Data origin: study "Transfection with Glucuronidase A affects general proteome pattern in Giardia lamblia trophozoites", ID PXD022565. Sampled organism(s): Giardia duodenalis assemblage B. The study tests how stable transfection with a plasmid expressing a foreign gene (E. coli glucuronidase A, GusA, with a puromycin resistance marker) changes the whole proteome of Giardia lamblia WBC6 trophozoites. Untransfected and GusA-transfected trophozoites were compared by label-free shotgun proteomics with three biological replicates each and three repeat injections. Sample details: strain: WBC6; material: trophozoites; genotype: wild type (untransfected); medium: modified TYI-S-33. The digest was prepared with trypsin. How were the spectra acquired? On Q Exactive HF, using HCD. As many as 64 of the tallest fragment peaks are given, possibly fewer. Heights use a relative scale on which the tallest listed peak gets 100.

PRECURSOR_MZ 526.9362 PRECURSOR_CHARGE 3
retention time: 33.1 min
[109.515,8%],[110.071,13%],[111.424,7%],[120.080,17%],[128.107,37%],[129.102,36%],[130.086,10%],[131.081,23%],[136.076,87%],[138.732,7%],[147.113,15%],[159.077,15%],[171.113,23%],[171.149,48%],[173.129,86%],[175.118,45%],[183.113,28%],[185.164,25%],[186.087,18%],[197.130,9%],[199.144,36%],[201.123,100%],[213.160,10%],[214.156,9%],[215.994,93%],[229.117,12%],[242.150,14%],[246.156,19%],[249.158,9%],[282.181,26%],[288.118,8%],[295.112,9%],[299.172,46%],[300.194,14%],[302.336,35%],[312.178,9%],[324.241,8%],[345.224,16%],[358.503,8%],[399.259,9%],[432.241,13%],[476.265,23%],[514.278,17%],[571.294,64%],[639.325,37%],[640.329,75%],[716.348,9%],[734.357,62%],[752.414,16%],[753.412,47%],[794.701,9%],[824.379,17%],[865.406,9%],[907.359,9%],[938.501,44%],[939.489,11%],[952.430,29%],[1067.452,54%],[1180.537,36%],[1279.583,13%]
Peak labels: y1 +R (175.118), y2 +H (312.178), y4 +TT (514.278), y5 +G (571.294), y6 +Y (734.357), y7 +M (865.406), y8 +S (952.430), y9 +D (1067.452), y10 +L (1180.537), b2 +VT (201.123), b3 +V (300.194), b4 +V (399.259), y6-H2O (716.348), b2-H2O (183.113), b3-H2O (282.181), a2 (173.129), int. GT-CO (131.081), int. GT (159.077), int. VV-CO (171.149), int. VL-CO (185.164), int. VV (199.144), int. VL (213.160), int. LD (229.117), int. MY (295.112), imm. H (110.071), imm. Y (136.076)
Likeliest peptide: VTVVLDSMYGTTHR - confident
Modified residues: none; Monoisotopic mass: 1577.7872 Da; Error: -0.3 ppm; Share of listed intensity explained: 53%; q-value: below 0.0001; Order not fixed by the main ion series: V1-T2
Probable second peptide in the scan: LGQLYMVAR/2 at m/z 525.79, with b2 (171.113), y2 (246.156), b3 (299.172), y3 (345.224), y4 (476.265), y5 (639.325), y6 (752.414)